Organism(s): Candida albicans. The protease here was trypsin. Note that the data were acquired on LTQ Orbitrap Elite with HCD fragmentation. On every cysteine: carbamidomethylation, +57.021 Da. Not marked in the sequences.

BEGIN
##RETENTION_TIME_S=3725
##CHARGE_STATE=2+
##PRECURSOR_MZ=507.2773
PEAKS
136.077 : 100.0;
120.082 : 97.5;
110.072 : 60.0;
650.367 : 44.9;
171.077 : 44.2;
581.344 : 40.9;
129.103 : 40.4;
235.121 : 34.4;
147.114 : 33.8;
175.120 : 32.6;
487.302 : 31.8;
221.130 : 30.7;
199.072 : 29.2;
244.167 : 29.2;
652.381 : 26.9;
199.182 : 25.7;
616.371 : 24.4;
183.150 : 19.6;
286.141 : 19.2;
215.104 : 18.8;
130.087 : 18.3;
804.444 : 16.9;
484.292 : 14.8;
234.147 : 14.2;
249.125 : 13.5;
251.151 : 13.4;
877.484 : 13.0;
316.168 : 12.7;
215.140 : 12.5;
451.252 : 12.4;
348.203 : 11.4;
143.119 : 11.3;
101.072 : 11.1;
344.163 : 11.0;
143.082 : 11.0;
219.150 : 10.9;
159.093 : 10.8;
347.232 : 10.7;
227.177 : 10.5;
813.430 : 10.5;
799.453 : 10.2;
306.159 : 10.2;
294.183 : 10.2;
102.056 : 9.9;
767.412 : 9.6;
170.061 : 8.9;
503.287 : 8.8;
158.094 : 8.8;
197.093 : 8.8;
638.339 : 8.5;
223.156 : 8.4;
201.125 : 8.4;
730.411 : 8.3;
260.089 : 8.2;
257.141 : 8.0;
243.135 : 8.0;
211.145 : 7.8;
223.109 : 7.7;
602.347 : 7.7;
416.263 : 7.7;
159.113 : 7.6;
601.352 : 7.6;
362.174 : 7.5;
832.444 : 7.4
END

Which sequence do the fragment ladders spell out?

Precursor m/z = 507.2773, charge = 2+, neutral mass = 1012.540 Da.

Series: y; read from: C-terminus; start: water plus a proton (19.018):
y1 147.114: +128.096 = K
y2 234.147: +87.033 = S
y3 347.232: +113.085 = L/I
y4 484.292: +137.060 = H
y5 581.344: +97.052 = P
y6 652.381: +71.037 = A
y7 799.453: +147.072 = F
Step from the final y ion to the whole peptide (MH+): 214.09 = a gap that could be D + V

b series (read from the N-terminus; start 1.007, a proton):
b2 215.104: +214.097 = a gap that could be D + V
b3 362.174: +147.070 = F

Combined: [gap 214.097]FAPHLSK. These steps give only the mass of each gap. Mass does not tell L from I, so L stands for either.

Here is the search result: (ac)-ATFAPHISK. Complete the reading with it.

(ac)-AT accounts for the 214.097 gap (calc. 214.095).
Whole peptide: calculated 1012.534 Da, measured 1012.540.

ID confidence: 99%
Annotation:
- immonium F, 120.082
- immonium H, 110.072
- y5, 581.344
- y1-H2O, 129.103
- y1, 147.114
- y6, 652.381
- b2, 215.104
- y1-NH3, 130.087
- y4, 484.292
- y2, 234.147
- internal FAP, 316.168
- internal PHI, 348.203
- b3-H2O, 344.163
- y3, 347.232
- y7, 799.453
- internal APH, 306.159
- b2-H2O, 197.093
- b3, 362.174